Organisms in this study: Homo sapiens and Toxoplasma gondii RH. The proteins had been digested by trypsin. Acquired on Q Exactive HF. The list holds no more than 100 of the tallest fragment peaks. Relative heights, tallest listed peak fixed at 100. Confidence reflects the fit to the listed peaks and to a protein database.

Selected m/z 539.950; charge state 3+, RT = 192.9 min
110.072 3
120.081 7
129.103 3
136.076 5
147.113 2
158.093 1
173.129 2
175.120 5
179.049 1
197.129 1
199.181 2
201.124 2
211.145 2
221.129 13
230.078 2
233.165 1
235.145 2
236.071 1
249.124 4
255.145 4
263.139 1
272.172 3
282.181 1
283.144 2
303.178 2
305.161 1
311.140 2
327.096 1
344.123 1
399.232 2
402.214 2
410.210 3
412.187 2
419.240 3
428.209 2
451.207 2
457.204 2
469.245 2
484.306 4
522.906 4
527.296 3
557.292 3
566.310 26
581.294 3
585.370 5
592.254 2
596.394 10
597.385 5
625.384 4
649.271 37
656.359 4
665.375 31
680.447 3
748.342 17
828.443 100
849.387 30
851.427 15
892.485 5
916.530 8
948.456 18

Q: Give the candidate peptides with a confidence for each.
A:
#1 GDLASLIVTVGC(cam)EQR	firm

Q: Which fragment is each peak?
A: 158.093 -> y1-NH3, 175.120 -> y1, 303.178 -> y2, 557.292 -> b6, 592.254 -> y4, 649.271 -> y5, 748.342 -> y6, 849.387 -> y7, 948.456 -> y8

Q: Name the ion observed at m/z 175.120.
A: The signal at m/z 175.120 is annotated y1: the last residue (R), charge 1+.

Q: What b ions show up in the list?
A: b6.

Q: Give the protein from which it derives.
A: Phosphorylase family protein (BN1205_094720, A0A0F7V4E5, Toxoplasma gondii), residues 25 to 39.

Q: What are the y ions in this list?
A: y1, y2, y4, y5, y6, y7 and y8.